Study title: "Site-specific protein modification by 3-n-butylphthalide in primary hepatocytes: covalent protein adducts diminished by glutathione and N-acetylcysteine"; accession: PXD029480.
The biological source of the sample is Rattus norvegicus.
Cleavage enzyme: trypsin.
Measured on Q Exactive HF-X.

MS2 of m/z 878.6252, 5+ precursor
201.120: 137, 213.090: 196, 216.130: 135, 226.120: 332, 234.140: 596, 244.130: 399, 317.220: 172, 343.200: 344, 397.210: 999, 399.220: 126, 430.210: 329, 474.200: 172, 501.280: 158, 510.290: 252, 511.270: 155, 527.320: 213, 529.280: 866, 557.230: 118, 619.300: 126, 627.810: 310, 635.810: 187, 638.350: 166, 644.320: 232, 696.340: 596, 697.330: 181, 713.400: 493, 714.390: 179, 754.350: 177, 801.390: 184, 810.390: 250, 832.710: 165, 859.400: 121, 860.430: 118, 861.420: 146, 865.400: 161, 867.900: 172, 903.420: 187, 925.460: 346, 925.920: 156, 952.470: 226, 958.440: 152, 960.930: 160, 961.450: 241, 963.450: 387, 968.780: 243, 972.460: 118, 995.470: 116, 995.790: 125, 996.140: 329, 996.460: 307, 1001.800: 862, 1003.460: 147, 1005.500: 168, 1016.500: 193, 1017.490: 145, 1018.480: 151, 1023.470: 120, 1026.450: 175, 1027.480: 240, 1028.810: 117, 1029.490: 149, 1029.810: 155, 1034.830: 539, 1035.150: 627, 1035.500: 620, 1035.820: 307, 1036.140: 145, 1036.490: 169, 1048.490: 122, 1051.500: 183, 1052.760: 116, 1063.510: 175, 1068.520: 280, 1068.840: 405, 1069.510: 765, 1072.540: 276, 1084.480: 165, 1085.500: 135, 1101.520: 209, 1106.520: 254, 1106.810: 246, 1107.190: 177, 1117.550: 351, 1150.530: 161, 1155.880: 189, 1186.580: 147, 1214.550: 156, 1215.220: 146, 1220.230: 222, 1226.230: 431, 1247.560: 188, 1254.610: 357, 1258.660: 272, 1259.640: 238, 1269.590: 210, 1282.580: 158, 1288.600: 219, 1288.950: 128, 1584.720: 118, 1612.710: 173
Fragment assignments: 216.130 -> y2-H2O+, 397.210 -> y3+, 399.220 -> b4+, 430.210 -> int(DKW), 474.200 -> int(PDFN), 510.290 -> y4+, 527.320 -> b5+, 619.300 -> y10-NH3++, 627.810 -> y10++, 635.810 -> b11-NH3++, 638.350 -> y5+, 644.320 -> b11++, 696.340 -> y11++, 713.400 -> b6+, 801.390 -> y13-H2O++, 810.390 -> y13++, 859.400 -> y14-NH3++, 867.900 -> y14++, 925.460 -> b8+, 960.930 -> y16++, 968.780 -> y24+++, 1001.800 -> y25+++, 1016.500 -> y8+, 1026.450 -> y17++, 1034.830 -> y26+++, 1068.520 -> y27+++, 1072.540 -> b9+, 1106.520 -> y28+++, 1117.550 -> y9+, 1186.580 -> b10+, 1226.230 -> y31+++, 1254.610 -> y10+
Match: ALVDKWPDFNTVVVRPQEQDMADDLDHHTNTYQIYSK (0.99)
Elemental formula: C194H290N52O63S | Monoisotopic mass: 4388.0808 Da | Bonds covered: 20 of 36 | Source protein: Glycine N-acyltransferase-like protein (Glyatl1, B1H250) | Position in protein: 44-80 | Order not fixed by the main ion series: A1-D4, P7-D8, V14-D20, A22-D23, L25-D26, N30-Y32, Y35-K37